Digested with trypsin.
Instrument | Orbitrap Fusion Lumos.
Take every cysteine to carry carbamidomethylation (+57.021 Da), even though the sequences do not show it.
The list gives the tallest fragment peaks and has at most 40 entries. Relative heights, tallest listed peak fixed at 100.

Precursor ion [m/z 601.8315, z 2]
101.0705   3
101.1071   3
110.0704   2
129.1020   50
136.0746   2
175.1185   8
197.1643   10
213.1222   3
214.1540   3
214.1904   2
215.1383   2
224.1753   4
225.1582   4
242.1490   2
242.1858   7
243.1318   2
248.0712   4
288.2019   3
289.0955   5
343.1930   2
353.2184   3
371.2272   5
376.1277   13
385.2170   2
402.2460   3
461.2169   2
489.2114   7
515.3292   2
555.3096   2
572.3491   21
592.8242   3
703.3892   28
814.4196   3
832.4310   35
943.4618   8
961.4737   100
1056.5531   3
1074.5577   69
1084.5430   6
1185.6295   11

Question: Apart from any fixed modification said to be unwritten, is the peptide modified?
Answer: None.

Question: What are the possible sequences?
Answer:
  KLEEMGLNLR	secure, 99%

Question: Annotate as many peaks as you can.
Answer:
| m/z | ion |
|---|---|
| 175.1185 | y1 |
| 288.2019 | y2 |
| 402.2460 | y3 |
| 515.3292 | y4 |
| 572.3491 | y5 |
| 703.3892 | y6 |
| 832.4310 | y7 |
| 961.4737 | y8 |
| 1074.5577 | y9 |
| 242.1858 | b2 |
| 371.2272 | b3 |
| 385.2170 | y3-NH3 |
| 814.4196 | y7-H2O |
| 943.4618 | y8-H2O |
| 1056.5531 | y9-H2O |
| 224.1753 | b2-H2O |
| 225.1582 | b2-NH3 |
| 353.2184 | b3-H2O |
| 101.1071 | a1 |
| 214.1904 | a2 |
| 592.8242 | p-H2O 2+ |
| 215.1383 | LE-CO internal |
| 243.1318 | LE internal |

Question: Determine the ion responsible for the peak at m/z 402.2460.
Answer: At m/z 402.2460 the ion is y3, which denotes the last 3 residues (NLR), charge 1+.

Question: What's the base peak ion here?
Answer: Identity of m/z 961.4737: y8 - the last 8 residues (EEMGLNLR), charge 1+.

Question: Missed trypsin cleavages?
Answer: n = 1; after K1.

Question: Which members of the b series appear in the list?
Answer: b2 and b3.